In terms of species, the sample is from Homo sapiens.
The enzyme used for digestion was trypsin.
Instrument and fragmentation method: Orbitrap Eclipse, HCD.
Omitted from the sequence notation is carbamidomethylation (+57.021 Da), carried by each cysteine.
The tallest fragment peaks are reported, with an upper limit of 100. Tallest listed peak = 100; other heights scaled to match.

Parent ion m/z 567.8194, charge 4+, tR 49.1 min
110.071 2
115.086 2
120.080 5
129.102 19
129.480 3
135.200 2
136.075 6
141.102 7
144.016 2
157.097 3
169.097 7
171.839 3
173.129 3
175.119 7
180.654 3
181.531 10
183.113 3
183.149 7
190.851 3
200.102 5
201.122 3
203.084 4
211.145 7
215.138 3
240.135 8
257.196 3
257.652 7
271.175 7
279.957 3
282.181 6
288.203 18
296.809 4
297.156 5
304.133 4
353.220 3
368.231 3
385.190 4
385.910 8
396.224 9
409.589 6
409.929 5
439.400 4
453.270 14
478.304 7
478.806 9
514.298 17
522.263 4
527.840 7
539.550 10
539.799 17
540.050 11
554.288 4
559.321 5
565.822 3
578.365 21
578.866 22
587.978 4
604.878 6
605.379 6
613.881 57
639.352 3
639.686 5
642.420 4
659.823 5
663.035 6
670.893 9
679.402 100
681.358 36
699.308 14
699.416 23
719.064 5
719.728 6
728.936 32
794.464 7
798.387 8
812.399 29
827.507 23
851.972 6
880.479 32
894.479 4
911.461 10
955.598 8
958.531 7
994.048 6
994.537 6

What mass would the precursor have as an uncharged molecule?
2267.248 Da = 4 × (m/z − 1.00728).

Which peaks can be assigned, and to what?
175.119 → y1+
288.203 → y2+
514.298 → y4+
257.652 → y4++
699.416 → y6+
827.507 → y7+
955.598 → y8+
478.304 → y8++
527.840 → y9++
578.365 → y10++
385.910 → y10+++
613.881 → y11++
409.589 → y11+++
679.402 → y12++
453.270 → y12+++
728.936 → y13++
794.464 → y14++
851.972 → y15++
880.479 → y16++
958.531 → y18++
639.352 → y18+++
994.048 → y19++
663.035 → y19+++
719.064 → y21+++
539.550 → y21++++
211.145 → b2+
282.181 → b3+
353.220 → b4+
681.358 → b8+
812.399 → b9+
911.461 → b10+
271.175 → y2-NH3+
604.878 → y11-H2O++
605.379 → y11-NH3++
670.893 → y12-NH3++
183.149 → a2+
129.102 → int GV-CO
141.102 → int PA-CO
157.097 → int GV
169.097 → int PA
173.129 → int TV-CO
183.113 → int TV-H2O
200.102 → int AAG
201.122 → int TV
203.084 → int MA
240.135 → int PAA
257.196 → int KK
297.156 → int PAAG
304.133 → int MAT
396.224 → int PAAGV
539.799 → y21++++ isotope
540.050 → y21++++ 2nd isotope
578.866 → y10++ isotope
639.686 → y18+++ isotope

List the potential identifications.
LPAAGVGDMVMATVKKGKPELR
Estimated probability: 0.99